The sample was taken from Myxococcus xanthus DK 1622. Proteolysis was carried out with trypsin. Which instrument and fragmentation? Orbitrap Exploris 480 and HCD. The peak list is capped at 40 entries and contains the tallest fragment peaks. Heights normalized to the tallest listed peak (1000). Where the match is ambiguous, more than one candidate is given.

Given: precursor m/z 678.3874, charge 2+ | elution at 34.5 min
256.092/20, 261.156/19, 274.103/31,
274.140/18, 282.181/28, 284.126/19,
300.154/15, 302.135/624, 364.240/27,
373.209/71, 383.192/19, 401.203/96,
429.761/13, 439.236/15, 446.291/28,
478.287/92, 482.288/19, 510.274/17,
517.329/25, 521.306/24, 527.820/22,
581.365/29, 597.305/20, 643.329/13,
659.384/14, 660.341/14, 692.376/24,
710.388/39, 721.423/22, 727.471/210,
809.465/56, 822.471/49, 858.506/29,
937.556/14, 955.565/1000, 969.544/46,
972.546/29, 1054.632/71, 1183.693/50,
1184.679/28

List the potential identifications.
TAEVPMPLASLVK, probability 90%

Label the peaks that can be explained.
274.140 is a3, 282.181 is PLA internal, 284.126 is b3-H2O, 300.154 is AEV internal, 302.135 is b3, 364.240 is y7++, 373.209 is a4, 383.192 is b4-H2O, 401.203 is b4, 429.761 is y8++, 439.236 is PMPL internal, 478.287 is y9++, 510.274 is PMPLA internal, 527.820 is y10++, 581.365 is PLASLV internal, 597.305 is PMPLAS internal, 727.471 is y7, 858.506 is y8, 937.556 is y9-H2O, 955.565 is y9, 1054.632 is y10

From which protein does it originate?
3-hydroxyisobutyrate dehydrogenase family protein (MXAN_4748, Q1D363), residues 251 to 263.

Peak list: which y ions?
y7, y8, y9 and y10.

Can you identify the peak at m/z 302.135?
Identity of m/z 302.135: b3 - the first 3 residues (TAE), charge 1+.